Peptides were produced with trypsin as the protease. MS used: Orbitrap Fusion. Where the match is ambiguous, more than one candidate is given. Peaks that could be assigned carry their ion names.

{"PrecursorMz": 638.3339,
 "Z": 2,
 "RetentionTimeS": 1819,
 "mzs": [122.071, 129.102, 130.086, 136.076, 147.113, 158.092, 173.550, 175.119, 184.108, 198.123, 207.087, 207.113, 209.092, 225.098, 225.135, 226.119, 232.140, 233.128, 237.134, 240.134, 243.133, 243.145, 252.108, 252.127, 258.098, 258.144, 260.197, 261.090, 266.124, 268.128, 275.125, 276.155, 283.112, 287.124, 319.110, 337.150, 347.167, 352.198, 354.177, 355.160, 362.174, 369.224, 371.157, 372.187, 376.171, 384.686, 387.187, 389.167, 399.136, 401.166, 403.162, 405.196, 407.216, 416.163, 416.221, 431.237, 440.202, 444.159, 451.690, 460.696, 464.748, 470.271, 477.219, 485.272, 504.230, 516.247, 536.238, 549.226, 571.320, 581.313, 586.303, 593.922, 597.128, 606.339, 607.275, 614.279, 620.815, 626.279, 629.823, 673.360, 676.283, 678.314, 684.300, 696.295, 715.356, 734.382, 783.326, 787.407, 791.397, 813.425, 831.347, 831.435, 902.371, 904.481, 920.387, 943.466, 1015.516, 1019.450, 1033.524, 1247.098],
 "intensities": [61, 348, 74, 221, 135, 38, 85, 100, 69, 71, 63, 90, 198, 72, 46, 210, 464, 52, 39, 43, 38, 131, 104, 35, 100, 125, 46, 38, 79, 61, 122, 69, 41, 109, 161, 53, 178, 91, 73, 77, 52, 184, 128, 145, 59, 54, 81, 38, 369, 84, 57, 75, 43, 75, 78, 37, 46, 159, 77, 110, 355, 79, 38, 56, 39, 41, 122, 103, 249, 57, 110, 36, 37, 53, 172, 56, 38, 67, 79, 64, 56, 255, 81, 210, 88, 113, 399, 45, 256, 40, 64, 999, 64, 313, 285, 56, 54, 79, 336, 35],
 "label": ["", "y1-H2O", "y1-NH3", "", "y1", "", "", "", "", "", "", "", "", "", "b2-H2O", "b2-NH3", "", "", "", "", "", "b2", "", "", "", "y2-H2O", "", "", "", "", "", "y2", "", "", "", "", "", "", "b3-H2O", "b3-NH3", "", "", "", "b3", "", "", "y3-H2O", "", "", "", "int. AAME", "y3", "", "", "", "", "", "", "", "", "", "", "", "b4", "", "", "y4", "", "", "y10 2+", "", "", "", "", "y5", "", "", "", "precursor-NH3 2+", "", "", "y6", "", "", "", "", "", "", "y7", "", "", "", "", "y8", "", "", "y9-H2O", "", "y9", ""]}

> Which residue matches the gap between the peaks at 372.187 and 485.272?
The spacing of 113.085 matches leucine or isoleucine (L/I), whose residue mass is 113.084.

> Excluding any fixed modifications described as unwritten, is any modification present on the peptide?
No reportable modification.

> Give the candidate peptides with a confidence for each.
NKELLAAMEEK, probability 0.99